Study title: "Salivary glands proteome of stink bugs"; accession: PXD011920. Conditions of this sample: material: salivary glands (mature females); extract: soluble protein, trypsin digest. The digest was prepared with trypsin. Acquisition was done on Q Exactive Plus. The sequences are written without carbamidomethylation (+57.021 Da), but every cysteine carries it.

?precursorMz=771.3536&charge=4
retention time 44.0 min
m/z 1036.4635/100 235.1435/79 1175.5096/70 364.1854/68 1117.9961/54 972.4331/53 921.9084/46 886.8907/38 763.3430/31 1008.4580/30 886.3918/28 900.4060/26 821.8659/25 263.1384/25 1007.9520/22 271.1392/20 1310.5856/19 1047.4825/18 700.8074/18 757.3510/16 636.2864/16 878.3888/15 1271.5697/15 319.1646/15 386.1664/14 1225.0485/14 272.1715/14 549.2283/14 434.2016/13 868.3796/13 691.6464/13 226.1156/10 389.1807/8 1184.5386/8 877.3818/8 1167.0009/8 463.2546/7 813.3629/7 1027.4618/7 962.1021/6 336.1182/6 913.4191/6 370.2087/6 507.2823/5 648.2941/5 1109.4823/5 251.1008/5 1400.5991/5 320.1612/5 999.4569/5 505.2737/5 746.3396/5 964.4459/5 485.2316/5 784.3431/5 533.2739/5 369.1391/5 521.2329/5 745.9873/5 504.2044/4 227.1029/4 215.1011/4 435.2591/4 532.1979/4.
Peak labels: {"215.1011": "int(VD)", "235.1435": "int(YV-CO)", "263.1384": "int(YV)", "271.1392": "int(VGN)", "320.1612": "int(YVG)", "336.1182": "int(DYG)", "364.1854": "b(3)", "370.2087": "int(VGNV)", "386.1664": "int(GNVD)", "434.2016": "int(YVGN)", "435.2591": "a(4)", "463.2546": "b(4)", "636.2864": "y(11)^2", "700.8074": "y(12)^2", "757.3510": "y(13)^2", "763.3430": "y(7)", "813.3629": "y(14)-NH3^2", "821.8659": "y(14)^2", "877.3818": "y(15)-H2O^2", "886.3918": "y(15)^2", "886.8907": "y(15)^2+i", "900.4060": "y(8)", "921.9084": "y(16)^2", "972.4331": "y(17)^2", "1007.9520": "y(18)^2", "1008.4580": "y(18)^2+i", "1027.4618": "y(19)-H2O^2", "1036.4635": "y(19)^2", "1047.4825": "y(9)", "1109.4823": "y(20)-NH3^2", "1117.9961": "y(20)^2", "1167.0009": "y(21)-NH3^2", "1175.5096": "y(21)^2", "1184.5386": "y(10)", "1225.0485": "y(22)^2", "1271.5697": "y(11)", "1310.5856": "y(24)^2", "1400.5991": "y(12)"}
Call: SIYVGNVDYGATAEELESHFHGCGSINR
How sure: near certain
Calculated mass: 3081.3887 Da | Precursor error: -1.1 ppm | Matched intensity: 83% | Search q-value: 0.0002 | Observed mass: 3081.385 Da | Stretches of unproven order: S1-Y3, G5-N6, G22-R28